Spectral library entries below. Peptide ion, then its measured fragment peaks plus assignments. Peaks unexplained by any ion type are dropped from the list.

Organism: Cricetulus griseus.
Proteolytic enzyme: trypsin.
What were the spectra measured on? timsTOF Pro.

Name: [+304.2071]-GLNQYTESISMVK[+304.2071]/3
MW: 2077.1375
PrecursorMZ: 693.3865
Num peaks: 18
136.076 999 immonium Y
362.236 67 b1
451.320 254 y1
475.320 165 b2
550.387 244 y2
589.362 275 b3
681.427 142 y3
689.424 83 a4
700.397 40 b4-NH3
717.419 551 b4
768.459 310 y4
852.492 50 a5
880.484 198 b5
963.523 104 b6-H2O
981.529 47 b6
1092.565 29 b7-H2O
1110.577 30 b7
1179.591 58 b8-H2O
Reliability: 99%

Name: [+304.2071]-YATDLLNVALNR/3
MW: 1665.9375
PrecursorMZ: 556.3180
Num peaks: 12
136.076 193 immonium Y
305.214 77 tag ion
440.281 118 a1
468.276 196 b1
473.279 99 y4
539.319 114 b2
572.352 69 y5
622.350 102 b3-H2O
669.363 128 y6-NH3
686.392 379 y6
755.388 999 b4
868.475 84 b5
Reliability: 99%

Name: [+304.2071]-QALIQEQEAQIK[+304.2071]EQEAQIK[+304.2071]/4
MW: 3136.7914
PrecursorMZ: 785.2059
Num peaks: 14
451.318 409 y1
504.306 192 b2
589.404 67 a3
617.391 999 b3
692.457 252 y3
730.472 482 b4
763.496 137 y4
791.473 104 y8++
858.534 183 b5
912.054 66 y10++
947.564 114 y11++
987.581 90 b6
1132.626 80 y7-NH3
1695.027 145 y9
Reliability: 99%